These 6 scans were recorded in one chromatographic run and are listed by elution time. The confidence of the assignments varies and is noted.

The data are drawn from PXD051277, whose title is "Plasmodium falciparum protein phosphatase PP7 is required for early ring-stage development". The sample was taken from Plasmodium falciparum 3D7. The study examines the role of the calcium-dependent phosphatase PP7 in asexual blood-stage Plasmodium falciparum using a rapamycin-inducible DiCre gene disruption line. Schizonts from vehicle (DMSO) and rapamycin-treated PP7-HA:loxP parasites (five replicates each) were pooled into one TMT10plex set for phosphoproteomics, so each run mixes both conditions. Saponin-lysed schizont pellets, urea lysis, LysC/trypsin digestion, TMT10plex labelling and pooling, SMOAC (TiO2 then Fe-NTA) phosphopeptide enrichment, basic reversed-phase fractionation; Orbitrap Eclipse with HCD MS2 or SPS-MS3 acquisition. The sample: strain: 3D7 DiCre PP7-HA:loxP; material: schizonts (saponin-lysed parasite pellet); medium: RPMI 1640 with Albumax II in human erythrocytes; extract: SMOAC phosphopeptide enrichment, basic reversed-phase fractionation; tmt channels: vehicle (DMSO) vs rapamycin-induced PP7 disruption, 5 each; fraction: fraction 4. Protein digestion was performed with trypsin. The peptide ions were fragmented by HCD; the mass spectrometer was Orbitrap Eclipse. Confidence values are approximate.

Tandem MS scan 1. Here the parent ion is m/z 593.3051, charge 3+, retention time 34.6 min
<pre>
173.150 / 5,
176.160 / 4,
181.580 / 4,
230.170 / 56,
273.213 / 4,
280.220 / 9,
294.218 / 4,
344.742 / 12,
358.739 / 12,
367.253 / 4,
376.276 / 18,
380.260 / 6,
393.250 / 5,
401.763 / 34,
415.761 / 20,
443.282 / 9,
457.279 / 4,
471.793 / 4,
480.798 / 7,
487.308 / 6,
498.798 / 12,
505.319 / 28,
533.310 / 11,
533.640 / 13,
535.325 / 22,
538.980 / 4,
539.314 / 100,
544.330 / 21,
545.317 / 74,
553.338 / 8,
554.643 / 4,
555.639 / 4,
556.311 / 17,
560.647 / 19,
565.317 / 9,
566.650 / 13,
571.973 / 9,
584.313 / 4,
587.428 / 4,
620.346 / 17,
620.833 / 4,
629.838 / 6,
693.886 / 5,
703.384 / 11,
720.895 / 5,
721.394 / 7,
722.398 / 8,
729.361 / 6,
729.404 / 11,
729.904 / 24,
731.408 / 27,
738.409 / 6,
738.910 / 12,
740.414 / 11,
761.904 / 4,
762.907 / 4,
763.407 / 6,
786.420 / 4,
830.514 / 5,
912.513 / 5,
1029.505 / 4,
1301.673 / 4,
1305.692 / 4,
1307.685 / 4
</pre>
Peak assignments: y1 at 376.276, y2 at 505.319, y3 at 620.346, b1 at 587.428, b1^2 at 294.218, b2^2 at 358.739, b3 at 830.514, b3^2 at 415.761, y2-H2O at 487.308, y4-H3PO4 at 703.384, precursor-H3PO4^3 at 560.647, precursor-CH4SO^3 at 571.973, cleaved tag at 230.170
Top candidate: (+229.16)-K(+229.16)ENM(+15.99)T(+79.97)DEK(+229.16)
Match confidence: high, 99%
Intensity explained: 26%
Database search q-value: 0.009
Species: Plasmodium falciparum

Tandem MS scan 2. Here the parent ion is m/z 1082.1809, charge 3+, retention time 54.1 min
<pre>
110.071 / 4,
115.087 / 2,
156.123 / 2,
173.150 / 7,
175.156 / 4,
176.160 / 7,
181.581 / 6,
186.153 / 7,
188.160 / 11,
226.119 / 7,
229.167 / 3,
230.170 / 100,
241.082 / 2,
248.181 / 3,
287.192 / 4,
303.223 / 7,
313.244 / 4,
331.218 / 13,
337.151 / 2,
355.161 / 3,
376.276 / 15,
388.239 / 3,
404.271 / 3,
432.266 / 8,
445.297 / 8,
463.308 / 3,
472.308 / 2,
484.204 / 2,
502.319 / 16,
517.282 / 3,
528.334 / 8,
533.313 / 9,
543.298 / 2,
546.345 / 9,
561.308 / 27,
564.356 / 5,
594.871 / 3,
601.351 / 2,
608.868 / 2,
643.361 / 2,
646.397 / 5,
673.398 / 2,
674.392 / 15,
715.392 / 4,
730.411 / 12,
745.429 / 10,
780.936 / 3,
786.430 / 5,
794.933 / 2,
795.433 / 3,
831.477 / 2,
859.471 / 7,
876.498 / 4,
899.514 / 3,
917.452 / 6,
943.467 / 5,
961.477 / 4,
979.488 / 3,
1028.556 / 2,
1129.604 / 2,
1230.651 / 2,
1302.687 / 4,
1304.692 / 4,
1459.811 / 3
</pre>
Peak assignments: y1 at 376.276, y2 at 463.308, b1 at 331.218, b2 at 432.266, b3 at 561.308, b4 at 674.392, b5 at 745.429, b6 at 859.471, b7^2 at 608.868, b9 at 1459.811, b9^2 at 730.411, b10^2 at 794.933, y2-H2O at 445.297, y3-H3PO4 at 546.345, y7-H3PO4 at 961.477, b3-H2O at 543.298, a1 at 303.223, a2 at 404.271, a3 at 533.313, a4 at 646.397, a6 at 831.477, EPQ-H2O internal at 337.151, EPQ internal at 355.161, EPQE internal at 484.204, K(+229.16)QD internal at 601.351, NK(+229.16)QD internal at 715.392, cleaved tag at 230.170, b10^2+i at 795.433
Top candidate: (+229.16)-TTELANK(+229.16)QDEPQEENGNEDT(+79.97)SK(+229.16)
Match confidence: low, 50%
Competing matches: (+229.16)-TTELANK(+229.16)QDEPQEENGNEDTS(+79.97)K(+229.16) (low, 40%)
Species: Plasmodium falciparum

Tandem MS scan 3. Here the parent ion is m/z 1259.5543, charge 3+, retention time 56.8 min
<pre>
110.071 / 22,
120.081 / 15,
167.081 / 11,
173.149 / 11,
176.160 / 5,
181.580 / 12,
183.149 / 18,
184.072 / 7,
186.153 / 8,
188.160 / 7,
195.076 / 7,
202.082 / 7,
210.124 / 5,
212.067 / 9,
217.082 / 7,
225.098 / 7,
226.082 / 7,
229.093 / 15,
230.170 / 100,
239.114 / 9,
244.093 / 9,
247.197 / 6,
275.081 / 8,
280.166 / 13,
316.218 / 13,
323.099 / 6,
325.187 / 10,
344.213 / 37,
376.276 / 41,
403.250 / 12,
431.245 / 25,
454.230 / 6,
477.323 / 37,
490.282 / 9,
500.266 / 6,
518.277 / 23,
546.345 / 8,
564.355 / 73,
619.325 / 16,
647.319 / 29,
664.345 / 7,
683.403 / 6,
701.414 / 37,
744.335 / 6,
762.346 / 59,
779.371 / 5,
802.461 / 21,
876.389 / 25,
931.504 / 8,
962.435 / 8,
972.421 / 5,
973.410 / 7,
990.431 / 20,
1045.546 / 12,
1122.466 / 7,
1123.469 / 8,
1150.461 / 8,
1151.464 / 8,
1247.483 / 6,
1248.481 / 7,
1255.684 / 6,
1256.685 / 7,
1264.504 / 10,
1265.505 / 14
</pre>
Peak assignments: y1 at 376.276, y2 at 477.323, y3 at 564.355, y4 at 701.414, y5 at 802.461, y6 at 931.504, y7 at 1045.546, y9 at 1255.684, b1 at 344.213, b2 at 431.245, b3 at 518.277, b4 at 647.319, b5 at 762.346, b6 at 876.389, b7 at 990.431, b8 at 1150.461, b9 at 1264.504, y3-H2O at 546.345, y4-H2O at 683.403, b3-H2O at 500.266, b5-H2O at 744.335, b7-H2O at 972.421, b7-NH3 at 973.410, b9-NH3 at 1247.483, a1 at 316.218, a2 at 403.250, a3 at 490.282, a4 at 619.325, a7 at 962.435, a8 at 1122.466, SN-H2O internal at 184.072, SN internal at 202.082, SE internal at 217.082, HS internal at 225.098, EN-H2O internal at 226.082, NN internal at 229.093, TH internal at 239.114, EN internal at 244.093, NC(+57.02) internal at 275.081, PIN internal at 325.187, PINE internal at 454.230, imm. H at 110.071, imm. F at 120.081, cleaved tag at 230.170, a8+i at 1123.469, b8+i at 1151.464, b9-NH3+i at 1248.481, y9+i at 1256.685, b9+i at 1265.505
Top candidate: (+229.16)-NSSEDNNC(+57.02)NFSENNISNNAS(+79.97)PINETHSTK(+229.16)
Match confidence: low, 55%
Competing matches: (+229.16)-NSSEDNNC(+57.02)NFS(+79.97)ENNISNNASPINETHSTK(+229.16) (very low, 25%); (+229.16)-NSSEDNNC(+57.02)NFSENNIS(+79.97)NNASPINETHSTK(+229.16) (very low, 15%)
Species: Plasmodium falciparum

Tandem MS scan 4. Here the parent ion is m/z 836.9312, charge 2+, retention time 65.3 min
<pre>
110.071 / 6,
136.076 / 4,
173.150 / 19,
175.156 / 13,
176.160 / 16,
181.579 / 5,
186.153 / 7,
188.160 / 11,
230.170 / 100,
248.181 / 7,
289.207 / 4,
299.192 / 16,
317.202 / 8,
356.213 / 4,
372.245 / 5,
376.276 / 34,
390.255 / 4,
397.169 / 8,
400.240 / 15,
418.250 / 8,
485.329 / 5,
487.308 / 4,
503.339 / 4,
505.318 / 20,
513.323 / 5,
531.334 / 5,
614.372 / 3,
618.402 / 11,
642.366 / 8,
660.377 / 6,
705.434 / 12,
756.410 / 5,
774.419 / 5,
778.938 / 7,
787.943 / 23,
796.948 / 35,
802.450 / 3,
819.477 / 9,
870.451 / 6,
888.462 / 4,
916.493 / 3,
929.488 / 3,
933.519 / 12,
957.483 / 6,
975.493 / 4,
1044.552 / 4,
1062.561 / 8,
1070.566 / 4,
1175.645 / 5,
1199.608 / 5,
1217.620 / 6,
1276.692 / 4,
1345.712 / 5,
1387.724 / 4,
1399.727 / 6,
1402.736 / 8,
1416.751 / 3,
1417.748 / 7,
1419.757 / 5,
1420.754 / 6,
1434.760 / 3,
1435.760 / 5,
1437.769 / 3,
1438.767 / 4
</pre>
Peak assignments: y1 at 376.276, y2 at 505.318, y3 at 618.402, y4 at 705.434, y5 at 819.477, y6 at 933.519, y7 at 1062.561, y8 at 1175.645, y9 at 1276.692, b1 at 397.169, y2-H2O at 487.308, y5-NH3 at 802.450, y6-NH3 at 916.493, y7-H2O at 1044.552, b2-H3PO4 at 400.240, b3-H3PO4 at 513.323, b4-H3PO4 at 642.366, b5-H3PO4 at 756.410, b6-H3PO4 at 870.451, b7-H3PO4 at 957.483, b8-H3PO4 at 1070.566, b9-H3PO4 at 1199.608, precursor-H3PO4^2 at 787.943, cleaved tag at 230.170
Top candidate: (+229.16)-S(+79.97)TLENNSLEK(+229.16)
Match confidence: high, 98%
Intensity explained: 53%
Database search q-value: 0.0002
Species: Plasmodium falciparum

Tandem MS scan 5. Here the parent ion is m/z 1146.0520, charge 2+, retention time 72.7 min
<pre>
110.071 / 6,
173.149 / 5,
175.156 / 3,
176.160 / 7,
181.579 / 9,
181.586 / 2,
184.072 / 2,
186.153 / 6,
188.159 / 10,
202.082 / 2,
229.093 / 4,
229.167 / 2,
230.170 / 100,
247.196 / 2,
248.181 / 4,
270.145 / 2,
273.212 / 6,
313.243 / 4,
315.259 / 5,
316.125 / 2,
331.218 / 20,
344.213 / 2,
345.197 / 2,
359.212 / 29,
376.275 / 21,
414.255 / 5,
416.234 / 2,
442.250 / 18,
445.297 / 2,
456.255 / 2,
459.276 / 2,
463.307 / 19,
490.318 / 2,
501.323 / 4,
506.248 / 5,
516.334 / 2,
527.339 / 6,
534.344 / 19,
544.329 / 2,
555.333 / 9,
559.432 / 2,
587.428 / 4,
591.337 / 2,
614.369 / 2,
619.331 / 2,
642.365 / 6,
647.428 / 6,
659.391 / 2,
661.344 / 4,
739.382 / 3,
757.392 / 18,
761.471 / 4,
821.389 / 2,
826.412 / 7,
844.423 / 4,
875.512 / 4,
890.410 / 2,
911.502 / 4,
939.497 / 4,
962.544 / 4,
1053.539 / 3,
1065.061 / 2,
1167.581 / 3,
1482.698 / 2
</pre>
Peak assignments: y1 at 376.275, y2 at 463.307, y3 at 534.344, y4 at 647.428, y5 at 761.471, y6 at 875.512, y7 at 962.544, b1 at 359.212, b2 at 506.248, b3 at 619.331, b5 at 821.389, y2-H2O at 445.297, y3-H2O at 516.334, b2-CH4SO at 442.250, b3-CH4SO at 555.333, b4-CH4SO at 642.365, b5-CH4SO at 757.392, b6-H3PO4 at 890.410, a1 at 331.218, a3 at 591.337, NNS internal at 316.125, cleaved tag at 230.170
Top candidate: (+229.16)-EM(+15.99)LSDS(+79.97)LNNSNNIASK(+229.16)
Match confidence: fairly high, 90%
Competing matches: (+229.16)-EM(+15.99)LS(+79.97)DSLNNSNNIASK(+229.16) (very low, 5%)
Intensity explained: 66%
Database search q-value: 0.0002
Species: Plasmodium falciparum

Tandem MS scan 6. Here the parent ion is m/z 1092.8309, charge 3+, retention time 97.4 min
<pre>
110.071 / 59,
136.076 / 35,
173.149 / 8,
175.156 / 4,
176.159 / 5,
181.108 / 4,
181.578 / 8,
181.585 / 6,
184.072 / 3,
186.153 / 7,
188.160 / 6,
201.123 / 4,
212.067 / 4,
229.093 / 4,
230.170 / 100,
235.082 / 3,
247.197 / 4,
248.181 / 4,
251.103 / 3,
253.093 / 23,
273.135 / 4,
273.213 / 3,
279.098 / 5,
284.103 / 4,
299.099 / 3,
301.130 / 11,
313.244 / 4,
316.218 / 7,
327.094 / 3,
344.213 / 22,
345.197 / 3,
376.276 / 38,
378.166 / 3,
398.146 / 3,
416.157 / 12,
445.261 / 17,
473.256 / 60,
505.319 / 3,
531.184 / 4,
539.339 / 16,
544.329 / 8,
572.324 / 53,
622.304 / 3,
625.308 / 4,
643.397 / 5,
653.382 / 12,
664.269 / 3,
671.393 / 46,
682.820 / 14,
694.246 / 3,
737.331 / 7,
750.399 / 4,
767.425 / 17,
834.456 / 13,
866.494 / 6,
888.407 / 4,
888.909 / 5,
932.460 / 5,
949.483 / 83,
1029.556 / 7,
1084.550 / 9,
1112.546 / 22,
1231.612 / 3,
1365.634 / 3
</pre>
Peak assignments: y1 at 376.276, y2 at 539.339, y3 at 653.382, y4 at 767.425, y5 at 866.494, y6 at 1029.556, y8 at 1231.612, b1 at 344.213, b2 at 473.256, b3 at 572.324, b4 at 671.393, b5 at 834.456, b6 at 949.483, b7 at 1112.546, b8^2 at 625.308, b9^2 at 682.820, y4-NH3 at 750.399, b6-NH3 at 932.460, b13-H3PO4^2 at 888.407, a1 at 316.218, a2 at 445.261, a3 at 544.329, a4 at 643.397, a7 at 1084.550, NN internal at 229.093, YD-CO internal at 251.103, HD internal at 253.093, YH-CO internal at 273.135, YD internal at 279.098, YH internal at 301.130, VYD internal at 378.166, DYH internal at 416.157, DYHD internal at 531.184, imm. H at 110.071, imm. Y at 136.076, cleaved tag at 230.170, b13-H3PO4^2+i at 888.909
Top candidate: (+229.16)-NEVVYDYHDIS(+79.97)NDATSDYVNNYK(+229.16)
Match confidence: fairly high, 90%
Competing matches: (+229.16)-NEVVYDYHDISNDAT(+79.97)SDYVNNYK(+229.16) (very low, 5%)
Intensity explained: 86%
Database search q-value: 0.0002
Species: Plasmodium falciparum